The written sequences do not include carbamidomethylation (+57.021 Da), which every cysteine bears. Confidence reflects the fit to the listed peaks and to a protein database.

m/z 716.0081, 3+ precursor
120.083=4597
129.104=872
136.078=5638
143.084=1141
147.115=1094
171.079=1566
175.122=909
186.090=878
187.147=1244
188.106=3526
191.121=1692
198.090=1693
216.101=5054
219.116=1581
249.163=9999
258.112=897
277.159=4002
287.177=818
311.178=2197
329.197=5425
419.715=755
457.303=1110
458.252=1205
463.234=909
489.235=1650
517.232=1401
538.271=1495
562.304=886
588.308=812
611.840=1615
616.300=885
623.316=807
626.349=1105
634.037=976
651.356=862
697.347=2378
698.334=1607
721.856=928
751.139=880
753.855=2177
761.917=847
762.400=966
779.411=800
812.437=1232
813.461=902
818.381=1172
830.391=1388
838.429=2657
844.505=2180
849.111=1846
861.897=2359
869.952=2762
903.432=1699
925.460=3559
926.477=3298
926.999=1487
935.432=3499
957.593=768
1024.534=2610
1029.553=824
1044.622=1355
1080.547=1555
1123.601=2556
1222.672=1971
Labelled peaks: 175.122 y1 +R; 329.197 y3 +PG; 457.303 y4 +K; 813.461 y7 +DLQ; 1029.553 y9 +TD; 623.316 y11++ +SE; 753.855 y14++ +GGM(+15.99); 818.381 y15++ +E; 861.897 y16++ +S; 935.432 y17++ +F; 277.159 b2 +YI; 721.856 y14-CH4SO++; 903.432 y17-CH4SO++; 249.163 a2; 120.083 immonium F; 136.078 immonium Y
Proposed peptides:
  YIFSEGGM(+15.99)SETDDLQKPGR [99%]
PTMs: oxidation on M8
Formula: C91H140N24O34S
Precursor error: +15.8 ppm
Explained intensity: 37%
Bond coverage: 10 of 18
Precursor neutral mass: 2145.002 Da
Order not fixed by the main ion series: Y1-I2, G6-M8, S9-E10, T11-D12, D13-Q15, P17-G18
Looks chimeric with: ANTTSIGLQNTAIK (2+, m/z 716.41): 147.115 y1; 186.090 b2; 588.308 b6; 844.505 y8; 957.593 y9; 1044.622 y10

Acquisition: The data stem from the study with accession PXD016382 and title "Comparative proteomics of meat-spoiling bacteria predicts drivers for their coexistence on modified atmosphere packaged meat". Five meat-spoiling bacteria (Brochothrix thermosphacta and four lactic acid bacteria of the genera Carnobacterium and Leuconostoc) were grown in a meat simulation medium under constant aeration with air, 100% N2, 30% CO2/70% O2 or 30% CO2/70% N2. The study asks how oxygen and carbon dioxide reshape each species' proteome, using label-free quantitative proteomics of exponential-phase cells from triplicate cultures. Sample conditions: material: bacterial cells; medium: meat simulation medium; time: exponential growth phase. Proteins were proteolysed with trypsin. Spectra were recorded on Q Exactive HF-X using HCD fragmentation.